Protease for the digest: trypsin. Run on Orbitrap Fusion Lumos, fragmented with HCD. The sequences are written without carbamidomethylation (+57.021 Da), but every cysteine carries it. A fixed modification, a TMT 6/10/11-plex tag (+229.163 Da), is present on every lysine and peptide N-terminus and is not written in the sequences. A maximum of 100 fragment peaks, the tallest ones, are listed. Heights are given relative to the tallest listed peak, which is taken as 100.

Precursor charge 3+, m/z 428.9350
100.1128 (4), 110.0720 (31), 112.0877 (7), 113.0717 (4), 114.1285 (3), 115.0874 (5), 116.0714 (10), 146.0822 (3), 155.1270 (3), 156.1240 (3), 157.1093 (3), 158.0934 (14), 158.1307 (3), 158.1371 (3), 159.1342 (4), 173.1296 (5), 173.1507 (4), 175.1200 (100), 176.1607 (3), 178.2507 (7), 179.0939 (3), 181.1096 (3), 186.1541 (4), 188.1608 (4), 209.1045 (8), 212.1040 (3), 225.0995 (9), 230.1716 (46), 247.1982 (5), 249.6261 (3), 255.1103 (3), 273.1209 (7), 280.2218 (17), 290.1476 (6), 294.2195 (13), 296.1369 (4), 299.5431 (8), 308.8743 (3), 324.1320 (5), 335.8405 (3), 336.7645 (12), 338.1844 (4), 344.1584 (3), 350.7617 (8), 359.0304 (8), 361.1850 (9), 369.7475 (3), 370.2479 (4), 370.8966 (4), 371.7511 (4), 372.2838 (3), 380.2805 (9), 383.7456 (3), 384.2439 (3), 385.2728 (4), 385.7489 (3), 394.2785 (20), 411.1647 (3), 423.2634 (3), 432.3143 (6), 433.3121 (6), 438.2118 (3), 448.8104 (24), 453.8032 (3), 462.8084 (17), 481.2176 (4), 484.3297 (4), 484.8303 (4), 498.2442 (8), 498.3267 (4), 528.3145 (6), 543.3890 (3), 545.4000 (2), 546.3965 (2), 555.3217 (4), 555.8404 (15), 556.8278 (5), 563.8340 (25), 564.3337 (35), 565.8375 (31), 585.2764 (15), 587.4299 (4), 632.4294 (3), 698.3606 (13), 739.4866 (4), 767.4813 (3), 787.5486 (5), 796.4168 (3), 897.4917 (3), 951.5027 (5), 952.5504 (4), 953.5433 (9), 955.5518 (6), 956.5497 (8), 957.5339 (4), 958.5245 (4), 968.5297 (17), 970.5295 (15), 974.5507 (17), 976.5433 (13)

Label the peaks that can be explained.
175.1200 = y1, 290.1476 = y2, 361.1850 = y3, 498.2442 = y4, 249.6261 = y4++, 585.2764 = y5, 698.3606 = y6, 587.4299 = b1, 294.2195 = b1++, 350.7617 = b2++, 787.5486 = b3, 394.2785 = b3++, 462.8084 = b4++, 498.3267 = b5++, 555.8404 = b6++, 157.1093 = y1-H2O, 158.0934 = y1-NH3, 273.1209 = y2-NH3, 344.1584 = y3-NH3, 481.2176 = y4-NH3, 385.2728 = b3-H2O++, 453.8032 = b4-H2O++, 296.1369 = internal SHA, 324.1320 = internal HAD, 338.1844 = internal LSH, 411.1647 = internal SHAD, 110.0720 = Imm-H, 112.0877 = Imm-R-NH3, 230.1716 = intact tag

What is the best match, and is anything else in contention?
KLSHADR 0.99

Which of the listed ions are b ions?
b1, b2, b3, b4, b5 and b6.

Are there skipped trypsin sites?
1 found, after K1.

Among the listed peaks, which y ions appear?
y1, y2, y3, y4, y5 and y6.